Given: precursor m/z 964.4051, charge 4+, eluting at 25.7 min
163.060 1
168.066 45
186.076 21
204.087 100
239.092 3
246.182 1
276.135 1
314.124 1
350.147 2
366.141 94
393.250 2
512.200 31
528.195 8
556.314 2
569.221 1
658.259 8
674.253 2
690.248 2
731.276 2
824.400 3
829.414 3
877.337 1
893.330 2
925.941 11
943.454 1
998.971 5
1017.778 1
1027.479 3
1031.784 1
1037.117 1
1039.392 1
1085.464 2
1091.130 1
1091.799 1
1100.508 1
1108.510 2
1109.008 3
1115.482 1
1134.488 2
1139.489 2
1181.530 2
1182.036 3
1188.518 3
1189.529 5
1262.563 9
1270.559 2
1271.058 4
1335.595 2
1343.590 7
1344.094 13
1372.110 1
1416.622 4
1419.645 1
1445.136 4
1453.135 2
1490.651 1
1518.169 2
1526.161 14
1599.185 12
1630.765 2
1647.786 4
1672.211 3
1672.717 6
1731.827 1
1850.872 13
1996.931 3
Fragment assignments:
ion	m/z
ox HexNAc	204.087
ox HexHexNAc	366.141
ox HexNAc-2H2O	168.066
ox HexHexNAcFuc	512.200
ox HexNAc-H2O	186.076
Y1+	1850.872
Y1++	925.941
ox Hex2HexNAc	528.195
Y4++	1189.529
Y1+Fuc++	998.971
Y0+	1647.786
Y5++ isotope	1271.058
Y3++ isotope	1109.008
Y2++	1027.479
Y1+Fuc+	1996.931
Y0++	824.400
y7+	829.414
Y3++	1108.510
y4+	556.314
Y5++	1270.559
y3+	393.250
int FQ	276.135
Y2+Fuc++	1100.508
y8+	943.454
y2+	246.182
Interpretation: LAFQNMNGSEYFVK carrying about 2206 Da of N-glycan of unsettled composition, taking the precursor as the M+1 isotope peak
How sure: 0.90
Precursor neutral mass: 3853.591 Da

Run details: Taxon: Homo sapiens. Digestion: trypsin. MS instrument: Orbitrap Fusion.